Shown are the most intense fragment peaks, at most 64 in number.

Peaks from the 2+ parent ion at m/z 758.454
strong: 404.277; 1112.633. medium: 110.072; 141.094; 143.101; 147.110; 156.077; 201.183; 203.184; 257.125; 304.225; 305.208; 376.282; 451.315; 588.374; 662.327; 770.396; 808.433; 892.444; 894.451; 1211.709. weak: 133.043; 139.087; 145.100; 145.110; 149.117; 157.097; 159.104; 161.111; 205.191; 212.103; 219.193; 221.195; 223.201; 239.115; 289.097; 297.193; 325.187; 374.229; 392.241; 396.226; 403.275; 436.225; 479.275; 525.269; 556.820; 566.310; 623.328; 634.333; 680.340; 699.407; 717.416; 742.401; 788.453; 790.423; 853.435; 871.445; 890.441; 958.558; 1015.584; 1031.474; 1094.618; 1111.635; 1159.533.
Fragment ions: 451.315 = y1 +K[+304.2054], 588.374 = y2 +H, 717.416 = y3 +E, 788.453 = y4 +A, 958.558 = y6 +GL, 1015.584 = y7 +G, 1112.633 = y8 +P, 556.820 = y8 2+, 404.277 = b1 +[+304.2054]-V, 699.407 = y3-H2O, 1094.618 = y8-H2O, 376.282 = a1, 212.103 = PGG internal, 325.187 = PGGL internal, 110.072 = immonium H
Call: [+304.2054]-VPGGLAEHK[+304.2054] (high)
Mods: an iTRAQ 8-plex tag on the N-terminus and an iTRAQ 8-plex tag on K9 | Chemical formula: C54[13C]14H114N18[15N]2O18 | Share of listed intensity explained: 40% | Bond coverage: 7 of 8 | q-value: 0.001 | Neutral mass: 1514.893 Da

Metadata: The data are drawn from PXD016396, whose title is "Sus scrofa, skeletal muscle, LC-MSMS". The sample comes from Sus scrofa domesticus. Experimental condition: run type: fraction series; strain: Duroc x Landrace x Large White crossbred; material: longissimus dorsi skeletal muscle; multiplexed diets: control (1.31% lysine), lysine deficiency (0.83% lysine), lysine rescue, pooled reference; fraction: 12. The protein sample was treated with trypsin for digestion. Fragmentation: HCD; instrument: Orbitrap Fusion.